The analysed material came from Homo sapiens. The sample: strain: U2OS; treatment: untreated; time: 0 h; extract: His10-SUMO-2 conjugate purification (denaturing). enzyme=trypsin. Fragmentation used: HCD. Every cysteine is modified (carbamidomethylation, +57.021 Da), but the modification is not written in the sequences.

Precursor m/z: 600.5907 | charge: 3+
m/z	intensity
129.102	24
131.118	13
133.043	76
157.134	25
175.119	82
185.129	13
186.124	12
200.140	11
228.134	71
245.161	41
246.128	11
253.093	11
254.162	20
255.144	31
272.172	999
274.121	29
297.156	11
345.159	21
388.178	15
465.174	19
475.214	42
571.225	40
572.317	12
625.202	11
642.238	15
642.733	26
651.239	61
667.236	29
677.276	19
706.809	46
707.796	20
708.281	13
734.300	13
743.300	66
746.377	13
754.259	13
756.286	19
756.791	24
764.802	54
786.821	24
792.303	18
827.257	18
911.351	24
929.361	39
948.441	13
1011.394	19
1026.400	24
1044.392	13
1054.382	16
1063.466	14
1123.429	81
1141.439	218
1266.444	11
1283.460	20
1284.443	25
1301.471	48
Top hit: [Carbamyl]-ALCPDHDSDSSGKDPR
Confidence: 99%
Monoisotopic mass: 1798.7540 Da; Mass error: -2.1 ppm; Bonds covered: 8 of 15; Source protein: Zinc transporter ZIP6 (SLC39A6, Q13433); Organism: Homo sapiens; Residues the ladder does not order: A1-L2, P4-H6, S8-D9, G12-D14
Interpreted peaks:
133.043  imm(C(cam))
175.119  y1
186.124  int. GK
200.140  a2
228.134  b2
246.128  int. LC-CO
253.093  int. DH
254.162  y2-H2O
255.144  y2-NH3
272.172  y2
274.121  int. LC
465.174  int. PDHD
572.317  y5
667.236  int. PDHDSD
706.809  y13++
746.377  y7
756.286  b14-NH3++
756.791  b14-NH3++ iso1
764.802  b14++
786.821  y14++
948.441  y9
1026.400  a9
1054.382  b9
1063.466  y10